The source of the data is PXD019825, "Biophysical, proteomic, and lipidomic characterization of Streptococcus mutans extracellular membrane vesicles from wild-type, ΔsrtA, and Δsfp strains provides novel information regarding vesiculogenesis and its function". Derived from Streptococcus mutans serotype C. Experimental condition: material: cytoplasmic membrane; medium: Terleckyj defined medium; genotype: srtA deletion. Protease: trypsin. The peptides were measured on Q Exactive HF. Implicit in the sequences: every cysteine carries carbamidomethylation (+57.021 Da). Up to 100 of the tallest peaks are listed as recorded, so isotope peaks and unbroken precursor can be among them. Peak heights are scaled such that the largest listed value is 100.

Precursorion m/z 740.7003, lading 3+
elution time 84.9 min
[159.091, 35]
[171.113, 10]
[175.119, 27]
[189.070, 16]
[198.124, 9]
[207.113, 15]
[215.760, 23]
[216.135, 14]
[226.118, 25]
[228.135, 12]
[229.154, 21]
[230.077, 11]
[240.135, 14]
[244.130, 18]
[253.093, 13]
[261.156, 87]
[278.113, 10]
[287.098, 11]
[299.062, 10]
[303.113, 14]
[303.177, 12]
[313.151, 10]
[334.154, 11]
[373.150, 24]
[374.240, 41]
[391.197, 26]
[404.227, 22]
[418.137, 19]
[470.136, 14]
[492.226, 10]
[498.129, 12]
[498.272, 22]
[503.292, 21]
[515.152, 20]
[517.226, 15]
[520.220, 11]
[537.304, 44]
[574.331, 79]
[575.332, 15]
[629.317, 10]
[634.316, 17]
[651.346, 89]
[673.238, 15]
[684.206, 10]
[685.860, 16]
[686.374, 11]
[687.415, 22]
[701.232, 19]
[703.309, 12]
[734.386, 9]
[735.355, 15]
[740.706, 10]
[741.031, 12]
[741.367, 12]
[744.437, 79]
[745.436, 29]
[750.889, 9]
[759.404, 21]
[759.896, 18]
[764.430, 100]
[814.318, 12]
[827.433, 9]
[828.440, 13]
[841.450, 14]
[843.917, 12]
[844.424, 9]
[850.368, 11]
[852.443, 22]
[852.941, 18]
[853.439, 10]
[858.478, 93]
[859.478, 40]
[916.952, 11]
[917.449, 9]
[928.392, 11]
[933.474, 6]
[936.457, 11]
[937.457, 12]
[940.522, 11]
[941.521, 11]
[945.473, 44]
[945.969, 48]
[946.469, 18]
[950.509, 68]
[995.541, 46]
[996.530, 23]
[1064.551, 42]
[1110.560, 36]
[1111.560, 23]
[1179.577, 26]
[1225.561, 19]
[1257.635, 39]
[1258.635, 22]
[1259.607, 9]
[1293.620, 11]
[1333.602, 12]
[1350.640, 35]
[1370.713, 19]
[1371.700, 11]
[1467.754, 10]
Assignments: 175.119 y1 | 303.177 y3 | 404.227 y4 | 503.292 y5 | 574.331 y6 | 687.415 y7 | 744.437 y8 | 858.478 y9 | 995.541 y10 | 498.272 y10(2+) | 1110.560 y11 | 1257.635 y12 | 629.317 y12(2+) | 1370.713 y13 | 685.860 y13(2+) | 759.404 y14(2+) | 852.443 y15(2+) | 916.952 y16(2+) | 945.473 y17(2+) | 517.226 b5 | 703.309 b6 | 850.368 b7 | 1225.561 b10 | 841.450 y9-NH3 | 750.889 y14-NH3(2+) | 843.917 y15-NH3(2+) | 936.457 y17-H2O(2+) | 313.151 b3-H2O | 373.150 internal-GEW | 520.220 internal-GEWF | 159.091 imm W | 575.332 y6 13C | 745.436 y8 13C | 844.424 y15-NH3(2+) 13C | 852.941 y15(2+) 13C | 853.439 y15(2+) 13C2 | 859.478 y9 13C | 917.449 y16(2+) 13C | 945.969 y17(2+) 13C | 946.469 y17(2+) 13C2 | 1111.560 y11 13C | 1258.635 y12 13C
Possible identities: {"N(deam)SKGEWFLFDHNGIAVTGAR": "95%"}
Mods: deamidation on N1; Elemental formula: C100H146N28O30; Matched intensity: 47%